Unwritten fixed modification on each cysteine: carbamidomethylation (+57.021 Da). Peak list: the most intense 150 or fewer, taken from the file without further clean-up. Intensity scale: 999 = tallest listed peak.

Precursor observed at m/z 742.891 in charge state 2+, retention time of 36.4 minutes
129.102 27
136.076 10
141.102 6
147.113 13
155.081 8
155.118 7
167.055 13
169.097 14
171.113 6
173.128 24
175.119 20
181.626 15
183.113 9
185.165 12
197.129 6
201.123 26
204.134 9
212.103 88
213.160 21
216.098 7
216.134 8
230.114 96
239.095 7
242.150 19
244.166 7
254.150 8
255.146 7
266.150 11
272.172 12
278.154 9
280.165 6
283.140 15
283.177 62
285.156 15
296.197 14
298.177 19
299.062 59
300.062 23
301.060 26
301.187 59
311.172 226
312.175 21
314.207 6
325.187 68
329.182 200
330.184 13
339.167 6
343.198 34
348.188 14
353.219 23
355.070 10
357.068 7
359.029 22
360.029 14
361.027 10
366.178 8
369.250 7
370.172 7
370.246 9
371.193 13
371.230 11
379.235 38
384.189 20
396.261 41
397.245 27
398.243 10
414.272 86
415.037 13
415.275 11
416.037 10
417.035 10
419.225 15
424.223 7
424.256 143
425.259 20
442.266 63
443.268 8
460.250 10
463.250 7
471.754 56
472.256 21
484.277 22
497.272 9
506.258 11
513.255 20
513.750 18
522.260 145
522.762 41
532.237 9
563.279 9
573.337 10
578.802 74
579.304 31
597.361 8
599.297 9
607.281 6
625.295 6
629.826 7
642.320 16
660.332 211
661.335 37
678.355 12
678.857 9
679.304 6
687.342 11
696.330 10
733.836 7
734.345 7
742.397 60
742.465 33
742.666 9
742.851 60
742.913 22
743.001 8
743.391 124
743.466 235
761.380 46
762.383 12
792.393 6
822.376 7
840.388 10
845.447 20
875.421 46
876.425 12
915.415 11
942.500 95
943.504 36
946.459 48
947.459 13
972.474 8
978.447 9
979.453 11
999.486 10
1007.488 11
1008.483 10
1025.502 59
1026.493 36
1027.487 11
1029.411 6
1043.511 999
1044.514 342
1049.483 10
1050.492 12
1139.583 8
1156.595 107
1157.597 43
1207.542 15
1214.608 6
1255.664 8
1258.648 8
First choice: GATVLPANTPGSAGSGK
Confidence: 0.99
Molecular formula: C62H105N19O23; Calculated mass: 1483.7631 Da; Bond coverage: 13 of 16; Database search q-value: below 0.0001; Order taken from the database: G1-T3, G14-S15
Assignments: 129.102 [y(1)-H2O], 141.102 [internal PA-CO], 147.113 [y(1)], 155.081 [internal PG], 169.097 [internal PA], 173.128 [internal TV-CO], 183.113 [internal TV-H2O], 185.165 [internal VL-CO], 201.123 [internal TV], 204.134 [y(2)], 212.103 [b(3)-H2O], 213.160 [internal VL], 216.098 [internal NT], 230.114 [b(3)], 283.140 [internal PAN], 296.197 [internal TVL-H2O], 301.187 [a(4)], 311.172 [b(4)-H2O], 312.175 [b(4)-H2O 13C], 314.207 [internal TVL], 329.182 [b(4)], 330.184 [b(4) 13C], 348.188 [y(4)], 370.172 [internal NTPG], 384.189 [internal PANT], 414.272 [a(5)], 415.275 [a(5) 13C], 419.225 [y(5)], 424.256 [b(5)-H2O], 425.259 [b(5)-H2O 13C], 442.266 [b(5)], 443.268 [b(5) 13C], 506.258 [y(6)], 513.255 [y(12)-H2O^2], 513.750 [y(12)-NH3^2], 522.260 [y(12)^2], 522.762 [y(12)^2 13C], 563.279 [y(7)], 578.802 [y(13)^2], 579.304 [y(13)^2 13C], 642.320 [y(8)-H2O], 660.332 [y(8)], 661.335 [y(8) 13C], 761.380 [y(9)], 762.383 [y(9) 13C], 875.421 [y(10)], 876.425 [y(10) 13C], 946.459 [y(11)], 947.459 [y(11) 13C], 1025.502 [y(12)-H2O], 1043.511 [y(12)], 1044.514 [y(12) 13C], 1156.595 [y(13)], 1157.597 [y(13) 13C], 1255.664 [y(14)]

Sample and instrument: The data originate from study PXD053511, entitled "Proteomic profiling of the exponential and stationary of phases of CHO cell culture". Sample source (organism): Cricetulus griseus. Conditions of this sample: strain: CHO-K1GS (non-antibody producing); material: cell pellet; medium: CD FortiCHO with 4 mM L-glutamine; treatment: cycloheximide before harvest; dose: 100 µg/ml for 5 min; time: 96 h (exponential phase). The protease here was trypsin. Mass spectrometer: Orbitrap Eclipse. Fragmentation method: HCD.